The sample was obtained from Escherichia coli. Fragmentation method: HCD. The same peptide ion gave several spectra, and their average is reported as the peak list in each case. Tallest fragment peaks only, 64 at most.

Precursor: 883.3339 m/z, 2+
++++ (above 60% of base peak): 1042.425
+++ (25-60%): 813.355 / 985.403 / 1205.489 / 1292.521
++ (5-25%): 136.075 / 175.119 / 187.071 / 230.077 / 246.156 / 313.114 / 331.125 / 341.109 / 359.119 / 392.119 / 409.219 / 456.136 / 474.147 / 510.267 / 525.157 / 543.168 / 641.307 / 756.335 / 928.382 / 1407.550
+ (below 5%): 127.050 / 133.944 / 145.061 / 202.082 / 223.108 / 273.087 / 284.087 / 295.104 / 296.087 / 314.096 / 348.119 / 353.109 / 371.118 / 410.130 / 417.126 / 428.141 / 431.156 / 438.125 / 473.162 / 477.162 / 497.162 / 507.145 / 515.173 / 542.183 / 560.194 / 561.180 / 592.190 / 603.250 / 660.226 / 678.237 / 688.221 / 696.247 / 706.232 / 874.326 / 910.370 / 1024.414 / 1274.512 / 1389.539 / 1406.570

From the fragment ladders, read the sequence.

The precursor ion at m/z 883.3339 carries charge 2+, so its neutral mass is 1764.653 Da.

We read the y series from the C-terminus, starting from water plus a proton (19.018):
y1 175.119: +156.101 = R
y2 246.156: +71.037 = A
y3 409.219: +163.063 = Y
y4 510.267: +101.048 = T
y5 641.307: +131.040 = M
y6 756.335: +115.028 = D
y7 813.355: +57.020 = G
y8 928.382: +115.027 = perhaps D
y9 985.403: +57.021 = G
y10 1042.425: +57.022 = G
y11 1205.489: +163.064 = Y
y12 1292.521: +87.032 = S
y13 1407.550: +115.029 = perhaps D
Last y ion to MH+: 358.11 = residues not identified by this step

For the b series, read from the N-terminus and start from a proton (1.007):
b(n) 230.077: +229.070 = possibly D + N (order not shown)
b(n) 359.119: +129.042 = E
b(n) 474.147: +115.028 = perhaps D
b(n) 561.180: +87.033 = S

Combined: [229.070]E[115.028]SYGG[115.027]GDMTYAR. These steps give only the mass of each gap.

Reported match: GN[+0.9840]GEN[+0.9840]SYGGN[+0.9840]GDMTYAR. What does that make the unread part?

229.070 Da is GN[+0.9840]G, whose residues add up to 229.070.
115.028 Da is N[+0.9840], whose residues add up to 115.027.
115.027 Da is N[+0.9840], whose residues add up to 115.027.
Whole peptide: calculated 1764.653 Da, measured 1764.653.

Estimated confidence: almost certain
Fragment matches:
ion	m/z
y1	175.119
y2	246.156
y3	409.219
y4	510.267
y5	641.307
y6	756.335
y7	813.355
y8	928.382
y9	985.403
y10	1042.425
y11	1205.489
y11++	603.250
y12	1292.521
y13	1407.550
b3	230.077
b4	359.119
b5	474.147
b6	561.180
y8-H2O	910.370
y10-H2O	1024.414
y12-H2O	1274.512
y13-H2O	1389.539
b4-H2O	341.109
b5-H2O	456.136
b6-H2O	543.168
b7-H2O	706.232
a2	145.061
a3	202.082
a4	331.125
p-H2O++	874.326
int. GE	187.071
int. DMT	348.119
int. N[+0.9840]GEN[+0.9840]	417.126
imm. Y	136.075